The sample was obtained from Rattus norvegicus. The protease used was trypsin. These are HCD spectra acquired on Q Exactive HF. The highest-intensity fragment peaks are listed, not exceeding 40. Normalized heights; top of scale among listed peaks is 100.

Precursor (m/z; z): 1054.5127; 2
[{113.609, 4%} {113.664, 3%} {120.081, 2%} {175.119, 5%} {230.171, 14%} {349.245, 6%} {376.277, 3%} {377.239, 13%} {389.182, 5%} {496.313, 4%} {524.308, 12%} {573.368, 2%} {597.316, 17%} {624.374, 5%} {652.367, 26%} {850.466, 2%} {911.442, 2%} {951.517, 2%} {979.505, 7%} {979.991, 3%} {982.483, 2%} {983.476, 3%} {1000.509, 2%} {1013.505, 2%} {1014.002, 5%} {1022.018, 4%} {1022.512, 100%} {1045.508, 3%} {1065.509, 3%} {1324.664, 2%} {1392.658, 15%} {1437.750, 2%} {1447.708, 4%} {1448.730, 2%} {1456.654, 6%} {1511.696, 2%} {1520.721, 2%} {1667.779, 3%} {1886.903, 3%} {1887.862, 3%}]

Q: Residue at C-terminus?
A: R, that is, arginine.

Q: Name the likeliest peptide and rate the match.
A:
1. [TMT6plex]-FFQPTEM[Oxidation]AAQDFFQR: 0.98

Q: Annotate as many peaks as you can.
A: immonium F at 120.08, y1 at 175.12, tag ion at 230.17, a1 at 349.25, b1 at 377.24, a2 at 496.31, b2 at 524.31, y4 at 597.32, a3 at 624.37, b3 at 652.37, b5 at 850.47, y7 at 911.44, a6 at 951.52, b6 at 979.51, y8 at 982.48, parent-CH4SO 2+ at 1022.51, parent-H2O 2+ at 1045.51, y9-CH4SO at 1065.51, y12-CH4SO at 1392.66, b11-CH4SO at 1447.71, y12 at 1456.65, b11 at 1511.70, y13-CH4SO at 1520.72, y14-CH4SO at 1667.78

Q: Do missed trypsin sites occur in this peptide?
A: Zero.

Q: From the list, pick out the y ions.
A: y1, y4, y7, y8 and y12.